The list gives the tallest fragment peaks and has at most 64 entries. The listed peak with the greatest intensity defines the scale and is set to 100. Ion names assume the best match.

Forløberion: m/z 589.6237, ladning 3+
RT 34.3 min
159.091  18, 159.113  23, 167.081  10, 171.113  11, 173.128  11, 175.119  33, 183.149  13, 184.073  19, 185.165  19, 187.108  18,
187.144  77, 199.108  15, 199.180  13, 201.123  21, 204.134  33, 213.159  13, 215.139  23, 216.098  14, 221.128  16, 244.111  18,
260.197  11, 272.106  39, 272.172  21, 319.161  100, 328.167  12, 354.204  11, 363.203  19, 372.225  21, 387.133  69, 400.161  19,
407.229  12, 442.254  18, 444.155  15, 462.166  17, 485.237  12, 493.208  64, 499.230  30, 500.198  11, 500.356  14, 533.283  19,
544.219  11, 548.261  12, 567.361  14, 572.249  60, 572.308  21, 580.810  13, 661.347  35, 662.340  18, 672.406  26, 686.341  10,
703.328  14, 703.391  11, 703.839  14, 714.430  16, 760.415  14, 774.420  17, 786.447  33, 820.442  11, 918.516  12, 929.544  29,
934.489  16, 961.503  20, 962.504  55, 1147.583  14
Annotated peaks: 159.113 -> a2, 187.108 -> b2, 260.197 -> y2, 567.361 -> y5, 714.430 -> y6, 918.516 -> y8, 1147.583 -> y10
First choice: VSMSSQNDGFFAVHLK
Posterior probability: 0.90
Other contenders: none
Modified residues: none; Calculated mass: 1765.8458 Da; Precursor mass error: +2.0 ppm; Matched intensity: 7%; Bond coverage: 6 of 15; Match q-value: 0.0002; Protein: Unconventional myosin-Ib (MYO1B, O43795); Residues: 1037-1052; Precursor neutral mass: 1765.849 Da; Residues whose order the peaks leave open: V1-S2, M3-Q6, N7-D8, G9-F10, A12-H14, L15-K16

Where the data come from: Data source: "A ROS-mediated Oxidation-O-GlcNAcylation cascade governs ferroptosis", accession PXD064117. Biological source: Homo sapiens. Cleavage enzyme: trypsin. Acquired on Orbitrap Fusion Lumos with HCD.